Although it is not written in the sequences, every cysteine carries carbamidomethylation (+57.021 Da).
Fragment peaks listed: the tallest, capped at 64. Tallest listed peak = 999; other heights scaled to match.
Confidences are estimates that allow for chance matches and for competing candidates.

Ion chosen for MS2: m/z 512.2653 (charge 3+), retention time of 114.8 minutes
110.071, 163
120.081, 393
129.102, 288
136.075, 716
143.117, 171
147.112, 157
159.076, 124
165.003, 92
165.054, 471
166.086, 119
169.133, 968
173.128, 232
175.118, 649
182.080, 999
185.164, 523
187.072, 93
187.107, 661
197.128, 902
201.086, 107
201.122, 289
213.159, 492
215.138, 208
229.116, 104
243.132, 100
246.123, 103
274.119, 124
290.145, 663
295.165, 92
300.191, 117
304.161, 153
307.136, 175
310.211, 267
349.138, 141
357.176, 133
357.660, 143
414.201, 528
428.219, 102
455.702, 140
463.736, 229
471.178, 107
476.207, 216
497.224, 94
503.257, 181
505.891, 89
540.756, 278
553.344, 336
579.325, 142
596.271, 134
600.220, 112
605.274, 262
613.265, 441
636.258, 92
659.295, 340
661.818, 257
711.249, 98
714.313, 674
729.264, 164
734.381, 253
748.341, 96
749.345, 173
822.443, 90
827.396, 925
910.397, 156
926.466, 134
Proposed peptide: VLIEGIGGHPEEER
Estimated confidence: very high, 99%
Chemical formula: C66H107N19O23
Calculated mass: 1533.7787 Da
Bond coverage: 7 of 13
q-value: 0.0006
Observed mass: 1533.774 Da
Peptide ends: one end was not made by the enzyme
Residues the ladder does not order: V1-L2, G5-I6, G7-H9, P10-E12
Explained peaks: [(175.118, "y1"), (185.164, "a2"), (213.159, "b2"), (659.295, "y5"), (540.756, "y10++"), (605.274, "y11++"), (661.818, "y12++"), (110.071, "immonium H"), (910.397, "y8"), (304.161, "y2"), (455.702, "y8++"), (596.271, "y11-H2O++")]

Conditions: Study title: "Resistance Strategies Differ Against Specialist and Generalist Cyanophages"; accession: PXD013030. Recorded for this sample: organism: Synechococcus; treatment: cyanophage infection. Digestion enzyme: trypsin. Spectra were recorded on Q Exactive using HCD fragmentation.